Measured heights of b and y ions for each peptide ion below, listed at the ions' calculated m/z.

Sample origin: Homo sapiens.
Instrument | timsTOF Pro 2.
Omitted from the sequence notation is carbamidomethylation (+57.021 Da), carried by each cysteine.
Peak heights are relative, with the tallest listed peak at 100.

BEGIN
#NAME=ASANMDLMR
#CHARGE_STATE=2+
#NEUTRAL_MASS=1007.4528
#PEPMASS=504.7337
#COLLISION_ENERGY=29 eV
n,m/z,intensidad,asignación
1,306.159,35,y2+
2,344.156,35,b4+
3,419.243,100,y3+
4,475.197,7,b5+
5,534.270,92,y4+
6,665.311,96,y5+
7,779.354,61,y6+
8,834.348,29,b8+
9,850.391,66,y7+
10,937.423,48,y8+
END

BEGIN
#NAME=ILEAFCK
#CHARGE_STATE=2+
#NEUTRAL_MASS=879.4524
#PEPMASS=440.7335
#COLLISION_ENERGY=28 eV
n,m/z,intensidad,asignación
1,307.143,91,y2+
2,454.212,14,y3+
3,525.249,64,y4+
4,654.292,100,y5+
5,767.376,14,y6+
END

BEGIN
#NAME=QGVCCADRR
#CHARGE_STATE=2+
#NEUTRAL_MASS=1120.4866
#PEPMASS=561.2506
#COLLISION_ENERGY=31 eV
n,m/z,intensidad,asignación
1,285.156,75,b3+
2,331.220,100,y2+
3,446.247,57,y3+
4,791.281,36,b7+
5,837.345,54,y6+
END

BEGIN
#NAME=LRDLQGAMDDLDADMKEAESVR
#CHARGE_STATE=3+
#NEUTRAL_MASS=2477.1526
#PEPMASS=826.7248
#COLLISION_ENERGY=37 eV
n,m/z,intensidad,asignación
1,385.219,73,b3+
2,475.242,100,y8++
3,490.262,36,y4+
4,498.303,12,b4+
5,532.756,23,y9++
6,558.261,37,b10++
7,561.299,37,y5+
8,568.274,65,y10++
9,625.788,45,y11++
10,626.362,11,b5+
11,682.330,11,y12++
12,683.383,10,b6+
13,690.342,24,y6+
14,754.421,50,b7+
15,765.349,65,b14++
16,818.437,84,y7+
17,885.461,12,b8+
18,926.906,10,y17++
19,949.477,28,y8+
20,1000.488,49,b9+
21,1064.504,9,y9+
22,1115.515,27,b10+
23,1135.541,36,y10+
24,1152.528,21,b21++
25,1228.599,9,b11+
26,1250.568,10,y11+
27,1343.626,43,b12+
END